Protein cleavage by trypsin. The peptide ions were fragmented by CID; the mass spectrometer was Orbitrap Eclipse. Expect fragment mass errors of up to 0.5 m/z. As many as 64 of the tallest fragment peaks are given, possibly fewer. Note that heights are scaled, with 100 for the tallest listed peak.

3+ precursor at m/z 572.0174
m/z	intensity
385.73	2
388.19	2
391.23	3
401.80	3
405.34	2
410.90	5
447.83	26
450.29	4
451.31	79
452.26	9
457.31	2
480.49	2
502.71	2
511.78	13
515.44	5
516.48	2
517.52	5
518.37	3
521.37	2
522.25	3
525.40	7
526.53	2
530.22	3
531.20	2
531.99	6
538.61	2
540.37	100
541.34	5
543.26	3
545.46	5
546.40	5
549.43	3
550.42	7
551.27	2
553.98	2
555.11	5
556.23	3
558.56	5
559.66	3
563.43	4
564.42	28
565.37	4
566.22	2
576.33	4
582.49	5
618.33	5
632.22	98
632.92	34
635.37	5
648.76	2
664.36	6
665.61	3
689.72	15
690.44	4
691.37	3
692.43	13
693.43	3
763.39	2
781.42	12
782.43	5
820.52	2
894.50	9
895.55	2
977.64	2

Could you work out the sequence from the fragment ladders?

The 3+ precursor ion, m/z 572.0174, has neutral mass 1713.030 Da.

In the y series, reading runs from the C-terminus and begins at water plus a proton (19.018):
y1 451.31: +432.29 = K(+304.21)
y2 564.42: +113.11 = L/I
y3 635.37: +70.95 = A
y4 692.43: +57.06 = G
y5 820.52: +128.09 = Q
What is left from the last y ion to MH+: 893.52 = residues not identified by this step

b ions: N-terminus first, starting mass one proton (1.007):
b? 618.33: +617.32 = residues not identified by this step
b? 781.42: +163.09 = Y
b? 894.50: +113.08 = L/I

Sequence with mass gaps: [617.32 Da]YLQGALK[TMTpro]. L stands for leucine or isoleucine, which have the same mass.

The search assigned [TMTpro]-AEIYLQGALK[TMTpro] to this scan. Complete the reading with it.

The gap of 617.32 is [TMTpro]-AEI, calculated 617.371.
Calculated mass 1713.032 Da; observed 1713.030 Da.

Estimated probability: 0.99
Assignments:
| m/z | ion |
|---|---|
| 447.83 | b5(2+) |
| 451.31 | y1 |
| 452.26 | y1 iso1 |
| 511.78 | b6(2+) |
| 540.37 | b7(2+) |
| 564.42 | y2 |
| 565.37 | y2 iso1 |
| 618.33 | b3 |
| 632.22 | b9(2+) |
| 635.37 | y3 |
| 692.43 | y4 |
| 693.43 | y4 iso1 |
| 763.39 | b4-H2O |
| 781.42 | b4 |
| 782.43 | b4 iso1 |
| 820.52 | y5 |
| 894.50 | b5 |
| 895.55 | b5 iso1 |